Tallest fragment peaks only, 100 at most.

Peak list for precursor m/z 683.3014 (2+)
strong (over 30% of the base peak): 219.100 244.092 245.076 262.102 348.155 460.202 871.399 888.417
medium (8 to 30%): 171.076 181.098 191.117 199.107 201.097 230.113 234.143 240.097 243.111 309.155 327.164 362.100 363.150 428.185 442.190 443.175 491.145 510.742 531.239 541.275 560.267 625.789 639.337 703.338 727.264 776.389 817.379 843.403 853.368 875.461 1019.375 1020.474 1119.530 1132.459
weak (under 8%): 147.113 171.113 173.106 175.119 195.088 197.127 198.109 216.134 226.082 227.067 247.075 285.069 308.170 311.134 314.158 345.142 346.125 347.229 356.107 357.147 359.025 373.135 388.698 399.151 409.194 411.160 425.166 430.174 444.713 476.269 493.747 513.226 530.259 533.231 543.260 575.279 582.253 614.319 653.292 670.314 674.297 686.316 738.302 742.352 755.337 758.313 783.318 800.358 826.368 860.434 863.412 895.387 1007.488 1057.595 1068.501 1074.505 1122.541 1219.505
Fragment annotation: 147.113 = y(1); 234.143 = y(2); 347.229 = y(3); 476.269 = y(4); 639.337 = y(5); 776.389 = y(6); 388.698 = y(6)^2+; 875.461 = y(7); 1119.530 = y(9); 560.267 = y(9)^2+; 625.789 = y(10)^2+; 247.075 = b(2); 362.100 = b(3); 491.145 = b(4); 727.264 = b(6); 1019.375 = b(8); 1132.459 = b(9); 1219.505 = b(10); 216.134 = y(2)-H2O; 493.747 = y(8)-H2O^2+; 674.297 = precursor-H2O^2+
Candidate: DMDEVHYEISK - 99%
Formula: C58H88N14O22S | Monoisotopic mass: 1364.5918 Da | Matched intensity: 18% | Bonds covered: 10 of 10 | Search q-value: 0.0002 | Measured neutral mass: 1364.588 Da | Order not shown by the fragments: none

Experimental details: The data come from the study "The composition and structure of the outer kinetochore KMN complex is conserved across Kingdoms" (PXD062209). Species: Arabidopsis thaliana. The proteins had been digested by trypsin. The mass spectrometer used for acquisition was Q Exactive.